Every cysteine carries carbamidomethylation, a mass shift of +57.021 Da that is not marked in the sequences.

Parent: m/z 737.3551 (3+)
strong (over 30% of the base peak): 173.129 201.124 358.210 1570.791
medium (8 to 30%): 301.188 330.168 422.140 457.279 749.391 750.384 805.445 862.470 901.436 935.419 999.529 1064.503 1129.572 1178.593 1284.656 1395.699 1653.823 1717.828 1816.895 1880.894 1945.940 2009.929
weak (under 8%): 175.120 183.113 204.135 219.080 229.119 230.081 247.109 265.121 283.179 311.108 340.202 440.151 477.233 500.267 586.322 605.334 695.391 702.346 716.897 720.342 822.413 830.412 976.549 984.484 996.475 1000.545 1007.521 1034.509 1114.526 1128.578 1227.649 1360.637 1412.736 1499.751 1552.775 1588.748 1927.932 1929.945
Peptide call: TVEYM[+15.9949]ASQGVEHLYEVGPGK
Posterior probability: 99%
Competing matches: n/a
Modified residues: oxidation on M5
Chemical formula: C97H148N24O33S
Intensity explained: 77%
Bond coverage: 16 of 19
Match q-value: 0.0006
Protein match: Malonyl CoA-acyl carrier protein transacylase (fabD, A0A7H8UHZ7)
Location: 260-279
Taxon: Enterobacter cloacae
Order not shown by the fragments: T1-V2, S7-Q8, G19-K20
Ions assigned: 173.129 a2; 1570.791 y15; 201.124 b2; 358.210 y4; 1284.656 y12; 750.384 y14++; 1717.828 y16; 1880.894 y17; 2009.929 y18; 422.140 int. EYM[+15.9949]-H2O; 1945.940 y18-CH4SO; 1395.699 y13-NH3; 301.188 y3; 1816.895 y17-CH4SO; 1653.823 y16-CH4SO; 457.279 y5; 330.168 b3; 862.470 y8; 749.391 y7; 999.529 y9; 586.322 y6; 1128.578 y10; 996.475 y18-H2O++; 1499.751 y14; 183.113 b2-H2O; 440.151 int. EYM[+15.9949]; 311.108 int. YM[+15.9949]; 1552.775 y15-H2O; 500.267 y9++; 340.202 y4-H2O; 229.119 int. VE; 204.135 y2; 219.080 int. M[+15.9949]A; 1227.649 y11; 283.179 y3-H2O

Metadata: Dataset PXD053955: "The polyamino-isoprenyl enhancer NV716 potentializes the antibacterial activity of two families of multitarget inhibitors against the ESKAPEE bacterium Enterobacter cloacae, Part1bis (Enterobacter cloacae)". Organism: Enterobacter cloacae. Experimental condition: strain: ATCC 23355; material: cell lysate; extract: streptavidin enrichment of click-labelled proteins. enzyme=trypsin. Tandem mass spectra were obtained on Q Exactive Plus. The peak lists were processed by MaxQuant, which moves fragments of known charge to their 1+ m/z.